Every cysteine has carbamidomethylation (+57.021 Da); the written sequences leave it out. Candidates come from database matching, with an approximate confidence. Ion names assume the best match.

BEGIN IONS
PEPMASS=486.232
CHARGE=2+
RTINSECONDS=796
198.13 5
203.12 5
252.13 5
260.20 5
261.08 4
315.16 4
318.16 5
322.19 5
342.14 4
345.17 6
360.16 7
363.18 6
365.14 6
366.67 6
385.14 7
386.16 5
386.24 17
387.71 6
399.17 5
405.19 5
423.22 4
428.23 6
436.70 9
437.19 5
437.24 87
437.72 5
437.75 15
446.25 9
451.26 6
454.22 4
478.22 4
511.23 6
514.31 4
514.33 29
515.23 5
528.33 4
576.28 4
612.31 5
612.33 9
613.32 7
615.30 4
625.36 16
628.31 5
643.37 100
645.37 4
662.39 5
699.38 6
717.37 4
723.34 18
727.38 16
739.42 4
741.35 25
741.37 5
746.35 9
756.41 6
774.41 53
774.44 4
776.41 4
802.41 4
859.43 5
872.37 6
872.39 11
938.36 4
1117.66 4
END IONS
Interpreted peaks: 203.12 [a2], 260.20 [y2], 315.16 [int. EKG], 322.19 [y6-98^2], 342.14 [b3-18], 360.16 [b3], 386.24 [y4-98], 387.71 [y7-98^2], 436.70 [y7^2], 437.24 [precursor-98^2], 514.33 [y5-98], 612.31 [y5], 643.37 [y6-98], 723.34 [y6-18], 727.38 [b7-98], 741.35 [y6], 774.41 [y7-98], 872.39 [y7]
Hits: {"VMEKGS[Phospho]LK": "very high"}
Calculated monoisotopic mass: 970.4559 Da
Matched intensity: 61%
Backbone bonds with an ion: 4 of 7
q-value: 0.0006
Protein: Tyrosine-protein phosphatase non-receptor type 1 (PTPN1, P18031)
Residues: 113-120
Species: Homo sapiens

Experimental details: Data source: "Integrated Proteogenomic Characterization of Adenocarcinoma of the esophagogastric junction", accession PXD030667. Biological source: Homo sapiens. Proteogenomic study of adenocarcinoma of the esophagogastric junction (AEG), profiling the proteome and phosphoproteome of tumor tissues and paired normal adjacent tissues from 103 untreated patients. Tumor versus normal differences and proteomic subtypes of tumors were examined. enzyme=trypsin. Analysis was carried out on autoflex.